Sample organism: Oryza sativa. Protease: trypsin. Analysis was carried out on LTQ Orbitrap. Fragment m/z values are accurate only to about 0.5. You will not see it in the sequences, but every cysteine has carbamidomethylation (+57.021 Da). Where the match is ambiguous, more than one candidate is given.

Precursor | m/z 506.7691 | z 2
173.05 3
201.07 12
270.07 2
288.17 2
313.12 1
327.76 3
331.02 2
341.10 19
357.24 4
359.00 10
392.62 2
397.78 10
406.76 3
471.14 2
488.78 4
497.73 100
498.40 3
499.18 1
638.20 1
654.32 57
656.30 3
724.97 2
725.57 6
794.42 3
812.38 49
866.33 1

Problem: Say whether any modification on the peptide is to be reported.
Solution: No.

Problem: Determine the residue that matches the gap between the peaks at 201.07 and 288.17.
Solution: The gap amounts to 87.10; the matching residue is serine (S) at residue mass 87.03.

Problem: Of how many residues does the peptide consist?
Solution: Length: 10 residues.

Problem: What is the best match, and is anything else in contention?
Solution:
1) AESAPAEPLK (99%)

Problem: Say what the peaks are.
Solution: precursor-H2O++ = 497.73 | y(6) = 654.32 | y(8) = 812.38 | b(4)-H2O = 341.10 | b(2) = 201.07 | b(4) = 359.00 | y(8)-H2O++ = 397.78 | y(7) = 725.57 | y(3) = 357.24 | b(7) = 656.30 | a(2) = 173.05 | y(8)++ = 406.76 | y(6)++ = 327.76 | y(8)-H2O = 794.42 | b(3) = 288.17 | y(9)++ = 471.14 | b(3)-H2O = 270.07 | b(9) = 866.33 | b(7)-H2O = 638.20